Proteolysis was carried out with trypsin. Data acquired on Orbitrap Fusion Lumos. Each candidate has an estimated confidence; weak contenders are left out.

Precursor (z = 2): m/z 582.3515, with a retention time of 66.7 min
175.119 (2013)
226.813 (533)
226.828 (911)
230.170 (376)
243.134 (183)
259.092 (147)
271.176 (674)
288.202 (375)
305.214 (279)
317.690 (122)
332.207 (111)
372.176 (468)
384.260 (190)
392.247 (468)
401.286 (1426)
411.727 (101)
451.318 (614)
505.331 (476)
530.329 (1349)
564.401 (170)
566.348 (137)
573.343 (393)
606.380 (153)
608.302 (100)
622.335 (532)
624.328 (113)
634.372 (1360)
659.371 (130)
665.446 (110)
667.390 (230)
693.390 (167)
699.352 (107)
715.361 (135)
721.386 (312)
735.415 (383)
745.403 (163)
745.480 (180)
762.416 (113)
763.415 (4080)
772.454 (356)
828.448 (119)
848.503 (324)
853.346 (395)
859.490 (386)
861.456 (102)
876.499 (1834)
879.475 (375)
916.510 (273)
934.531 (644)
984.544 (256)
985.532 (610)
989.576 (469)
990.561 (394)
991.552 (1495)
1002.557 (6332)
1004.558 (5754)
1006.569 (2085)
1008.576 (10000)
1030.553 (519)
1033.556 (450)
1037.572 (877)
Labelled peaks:
* 175.12 = y1
* 288.20 = y2
* 401.29 = y3
* 530.33 = y4
* 659.37 = y5
* 772.45 = y6
* 392.25 = b1
* 505.33 = b2
* 634.37 = b3
* 763.42 = b4
* 876.50 = b5
* 989.58 = b6
* 271.18 = y2-NH3
* 384.26 = y3-NH3
* 745.40 = b4-H2O
* 606.38 = a3
* 735.42 = a4
* 848.50 = a5
* 573.34 = p-H2O++
* 372.18 = LEE internal
* 305.21 = intact tag
Proposed sequence: (tmtpro)-SLEEIIR
Estimated probability: 0.50
Alternative assignments: (tmtpro)-SLEELIR [0.50]
I/L variants: identical fragment masses.